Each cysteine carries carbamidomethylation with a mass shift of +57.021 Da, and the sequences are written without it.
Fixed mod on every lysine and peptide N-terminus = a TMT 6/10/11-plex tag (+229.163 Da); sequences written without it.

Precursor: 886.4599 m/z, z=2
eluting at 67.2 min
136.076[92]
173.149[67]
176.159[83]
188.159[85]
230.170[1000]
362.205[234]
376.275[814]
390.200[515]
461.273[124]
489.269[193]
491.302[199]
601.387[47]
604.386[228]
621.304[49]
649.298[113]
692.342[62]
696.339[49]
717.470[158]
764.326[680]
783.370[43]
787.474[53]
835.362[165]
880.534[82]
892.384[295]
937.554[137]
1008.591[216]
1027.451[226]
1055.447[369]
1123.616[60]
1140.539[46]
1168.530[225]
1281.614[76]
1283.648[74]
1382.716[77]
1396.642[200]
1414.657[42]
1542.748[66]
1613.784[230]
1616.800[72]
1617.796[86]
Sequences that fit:
- CVCDAGYLLDK | 99%
Modifications: only the fixed ones | Theoretical neutral mass: 1770.9050 Da | Mass error: +0.1 ppm | Bond coverage: 10 of 10 | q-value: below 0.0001 | Measured neutral mass: 1770.905 Da
Assignments:
y1: 376.28
y2: 491.30
y3: 604.39
y4: 717.47
y5: 880.53
y6: 937.55
y7: 1008.59
y8: 1123.62
y9: 1283.65
y10: 1382.72
b1: 390.20
b2: 489.27
b3: 649.30
b4: 764.33
b5: 835.36
b6: 892.38
b7: 1055.45
b8: 1168.53
b9: 1281.61
b10: 1396.64
a1: 362.21
a2: 461.27
a3: 621.30
a7: 1027.45
a8: 1140.54
imm(Y): 136.08
whole tag: 230.17

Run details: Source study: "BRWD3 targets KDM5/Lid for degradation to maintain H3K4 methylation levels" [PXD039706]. The sample comes from Drosophila melanogaster. Recorded for this sample: material: embryos; time: 18-24 h after egg laying; extract: anti-HA immunoprecipitation; mixed conditions: BRWD3-HA IP and Oregon-R control IP, 3 replicates each. Protease: trypsin. Instrument used: Orbitrap Fusion. Fragmentation used: HCD.